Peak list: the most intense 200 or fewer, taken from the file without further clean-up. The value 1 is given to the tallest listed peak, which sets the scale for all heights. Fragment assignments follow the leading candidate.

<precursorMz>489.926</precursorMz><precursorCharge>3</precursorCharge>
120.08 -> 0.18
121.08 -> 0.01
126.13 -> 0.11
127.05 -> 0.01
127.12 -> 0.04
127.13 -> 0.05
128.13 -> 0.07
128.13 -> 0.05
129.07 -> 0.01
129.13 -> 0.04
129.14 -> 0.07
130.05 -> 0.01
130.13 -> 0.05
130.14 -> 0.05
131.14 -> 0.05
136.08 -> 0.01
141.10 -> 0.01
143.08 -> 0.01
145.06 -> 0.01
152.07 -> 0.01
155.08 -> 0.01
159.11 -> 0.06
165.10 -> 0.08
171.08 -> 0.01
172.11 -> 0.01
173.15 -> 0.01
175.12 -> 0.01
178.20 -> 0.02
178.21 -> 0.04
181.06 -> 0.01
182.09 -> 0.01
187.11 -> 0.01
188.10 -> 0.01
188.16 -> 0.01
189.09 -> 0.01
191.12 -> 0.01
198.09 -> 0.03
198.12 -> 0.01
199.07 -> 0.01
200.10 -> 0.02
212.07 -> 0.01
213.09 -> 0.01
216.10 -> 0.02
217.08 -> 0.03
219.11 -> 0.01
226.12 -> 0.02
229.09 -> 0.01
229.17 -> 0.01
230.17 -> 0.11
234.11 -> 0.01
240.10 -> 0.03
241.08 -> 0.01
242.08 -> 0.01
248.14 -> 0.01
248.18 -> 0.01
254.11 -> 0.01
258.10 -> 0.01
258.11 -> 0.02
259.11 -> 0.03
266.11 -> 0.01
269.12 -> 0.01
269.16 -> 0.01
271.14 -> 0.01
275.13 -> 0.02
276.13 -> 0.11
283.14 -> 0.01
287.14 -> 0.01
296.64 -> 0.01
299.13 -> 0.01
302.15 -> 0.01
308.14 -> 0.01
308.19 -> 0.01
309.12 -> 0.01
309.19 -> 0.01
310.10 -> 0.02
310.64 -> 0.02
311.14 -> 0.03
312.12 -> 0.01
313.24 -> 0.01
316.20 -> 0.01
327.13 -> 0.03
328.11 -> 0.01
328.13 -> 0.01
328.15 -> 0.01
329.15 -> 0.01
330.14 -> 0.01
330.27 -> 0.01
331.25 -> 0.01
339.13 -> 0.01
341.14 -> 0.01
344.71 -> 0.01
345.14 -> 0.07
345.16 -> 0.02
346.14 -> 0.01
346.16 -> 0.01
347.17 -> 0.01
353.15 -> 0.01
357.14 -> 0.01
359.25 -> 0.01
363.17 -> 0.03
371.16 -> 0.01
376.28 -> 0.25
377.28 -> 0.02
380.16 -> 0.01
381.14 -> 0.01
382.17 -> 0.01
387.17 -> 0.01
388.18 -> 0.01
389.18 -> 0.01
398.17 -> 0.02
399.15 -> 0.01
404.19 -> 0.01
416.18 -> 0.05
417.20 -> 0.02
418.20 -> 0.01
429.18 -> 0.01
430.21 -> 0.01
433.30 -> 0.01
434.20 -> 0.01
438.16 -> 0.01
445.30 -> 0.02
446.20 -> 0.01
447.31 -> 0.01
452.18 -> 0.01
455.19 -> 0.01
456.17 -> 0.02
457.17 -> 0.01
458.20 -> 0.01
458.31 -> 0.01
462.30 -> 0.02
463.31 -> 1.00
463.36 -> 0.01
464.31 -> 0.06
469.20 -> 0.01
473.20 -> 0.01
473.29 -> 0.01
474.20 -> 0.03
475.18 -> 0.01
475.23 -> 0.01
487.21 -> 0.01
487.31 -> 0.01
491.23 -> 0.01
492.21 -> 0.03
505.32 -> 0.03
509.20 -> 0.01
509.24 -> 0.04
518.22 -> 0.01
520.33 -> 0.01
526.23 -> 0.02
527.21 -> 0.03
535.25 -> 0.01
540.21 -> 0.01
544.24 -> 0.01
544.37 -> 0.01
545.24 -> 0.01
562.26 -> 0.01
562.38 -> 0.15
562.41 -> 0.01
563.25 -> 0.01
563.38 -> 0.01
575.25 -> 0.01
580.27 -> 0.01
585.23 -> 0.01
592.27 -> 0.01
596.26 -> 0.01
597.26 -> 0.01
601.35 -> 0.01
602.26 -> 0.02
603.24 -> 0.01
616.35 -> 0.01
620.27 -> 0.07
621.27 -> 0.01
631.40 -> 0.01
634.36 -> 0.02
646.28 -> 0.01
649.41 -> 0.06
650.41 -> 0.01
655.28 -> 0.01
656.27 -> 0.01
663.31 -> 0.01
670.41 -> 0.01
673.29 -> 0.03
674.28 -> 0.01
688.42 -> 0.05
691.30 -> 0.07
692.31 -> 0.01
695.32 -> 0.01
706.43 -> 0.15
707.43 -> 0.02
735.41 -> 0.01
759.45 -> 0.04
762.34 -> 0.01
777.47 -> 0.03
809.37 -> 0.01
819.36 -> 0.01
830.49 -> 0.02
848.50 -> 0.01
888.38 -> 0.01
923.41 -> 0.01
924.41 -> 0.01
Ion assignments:
120.08 imm F
121.08 imm F isotope
126.13 reporter
127.05 GS-H2O internal
127.12 reporter
127.13 reporter
128.13 reporter
128.13 reporter
129.07 AG internal
129.13 reporter
129.14 reporter
130.13 reporter
130.14 reporter
131.14 reporter
143.08 AA internal
145.06 GS internal
159.11 SV-CO internal
172.11 QA-CO internal
187.11 SV internal
188.10 QS-CO internal
189.09 SE-CO internal
198.09 QS-H2O internal
199.07 SE-H2O internal
200.10 QA internal
216.10 QS internal
217.08 SE internal
230.17 intact tag
240.10 EQ-H2O internal
248.14 a2+
258.11 EQ internal
259.11 b2-NH3+
271.14 QAA internal
276.13 b2+
287.14 AAGS internal
311.14 EQA-H2O internal
316.20 y4-H2O++
327.13 QSE-H2O internal
329.15 EQA internal
344.71 y5-H2O++
345.14 QSE internal
345.16 b3-H2O+
346.14 QSE internal isotope
359.25 y1-NH3+
363.17 b3+
376.28 y1+
377.28 y1+ isotope
416.18 SEQA internal
445.30 y2-H2O+
463.31 y2+
464.31 y2+ isotope
473.20 QSEQ internal
474.20 b4-H2O+
475.18 b4-NH3+
492.21 b4+
544.37 y3-H2O+
562.38 y3+
563.38 y3+ isotope
592.27 a5+
602.26 b5-H2O+
603.24 b5-NH3+
620.27 b5+
621.27 b5+ isotope
631.40 y4-H2O+
649.41 y4+
650.41 y4+ isotope
663.31 a6+
673.29 b6-H2O+
674.28 b6-NH3+
688.42 y5-H2O+
691.30 b6+
692.31 b6+ isotope
706.43 y5+
707.43 y5+ isotope
759.45 y6-H2O+
762.34 b7+
777.47 y6+
819.36 b8+
830.49 y7-H2O+
848.50 y7+
888.38 b9-H2O+
Call: FQSEQAAGSVSK(+229.16)
Estimated probability: 0.99
Could also be: none
Modifications: a TMT 6/10/11-plex tag on K12 | Molecular formula: C60[13C]4H103N16[15N]O22 | Monoisotopic mass: 1466.7568 Da | Explained intensity: 76% | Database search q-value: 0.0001 | Measured neutral mass: 1466.756 Da | Order taken from the database: F1-Q2

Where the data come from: The sample was sourced from Mus musculus. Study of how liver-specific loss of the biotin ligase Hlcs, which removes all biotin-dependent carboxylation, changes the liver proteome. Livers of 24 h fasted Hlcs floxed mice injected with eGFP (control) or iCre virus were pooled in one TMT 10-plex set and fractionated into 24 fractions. Sample conditions: run type: fraction series; material: liver; genotype: Hlcs floxed; time: 24 h fasted; tmt mix: eGFP-injected control and iCre-injected Hlcs liver knockout; fraction: 10. The protease here was trypsin. For these measurements the instrument was Orbitrap Fusion Lumos and fragmentation was done by HCD.